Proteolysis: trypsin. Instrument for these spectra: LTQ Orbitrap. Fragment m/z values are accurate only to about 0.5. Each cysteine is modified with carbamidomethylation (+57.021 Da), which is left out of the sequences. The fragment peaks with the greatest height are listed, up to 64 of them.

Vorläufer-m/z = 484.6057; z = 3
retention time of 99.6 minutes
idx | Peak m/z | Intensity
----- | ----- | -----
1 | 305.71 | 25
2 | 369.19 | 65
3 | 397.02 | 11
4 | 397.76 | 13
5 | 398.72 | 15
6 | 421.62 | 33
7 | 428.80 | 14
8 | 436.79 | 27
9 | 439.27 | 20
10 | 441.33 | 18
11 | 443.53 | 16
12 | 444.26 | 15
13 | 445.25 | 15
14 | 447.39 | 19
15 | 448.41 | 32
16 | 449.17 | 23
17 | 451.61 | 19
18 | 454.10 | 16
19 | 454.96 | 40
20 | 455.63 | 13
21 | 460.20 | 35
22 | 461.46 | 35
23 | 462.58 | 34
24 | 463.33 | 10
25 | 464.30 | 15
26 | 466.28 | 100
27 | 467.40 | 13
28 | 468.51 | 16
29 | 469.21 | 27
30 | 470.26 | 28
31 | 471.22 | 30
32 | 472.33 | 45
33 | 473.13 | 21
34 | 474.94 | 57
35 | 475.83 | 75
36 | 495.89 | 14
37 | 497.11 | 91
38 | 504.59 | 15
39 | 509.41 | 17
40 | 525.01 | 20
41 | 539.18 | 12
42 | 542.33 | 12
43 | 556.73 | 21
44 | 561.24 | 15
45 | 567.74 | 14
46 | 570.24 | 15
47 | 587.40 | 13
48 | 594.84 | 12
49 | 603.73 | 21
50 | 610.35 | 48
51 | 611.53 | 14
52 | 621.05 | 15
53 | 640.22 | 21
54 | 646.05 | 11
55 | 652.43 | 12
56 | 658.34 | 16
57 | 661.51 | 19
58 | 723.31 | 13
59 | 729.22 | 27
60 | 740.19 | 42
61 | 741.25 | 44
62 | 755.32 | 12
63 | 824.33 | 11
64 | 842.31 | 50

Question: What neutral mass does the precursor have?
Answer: Computed: 1450.795 Da. Method: (m/z − 1.00728) × 3.

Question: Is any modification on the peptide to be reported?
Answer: Yes. Mods: a heavy SILAC label on R13.

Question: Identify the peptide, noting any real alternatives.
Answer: SNEILTAIIQGMR[+6.0201] (prob. 99%)

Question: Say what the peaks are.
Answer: 369.19 y(3) | 397.76 y(7)++ | 421.62 b(8)++ | 448.41 y(8)++ | 497.11 y(4) | 504.59 y(9)++ | 539.18 b(5)-H2O | 542.33 b(10)++ | 561.24 y(10)++ | 610.35 y(5) | 611.53 y(5) M+1 | 640.22 b(6)-H2O | 723.31 y(6) | 729.22 b(7) | 824.33 b(8)-H2O | 842.31 b(8)

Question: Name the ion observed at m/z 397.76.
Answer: m/z 397.76 is due to y(7)++, that is, the last 7 residues (AIIQGMR), charge 2+.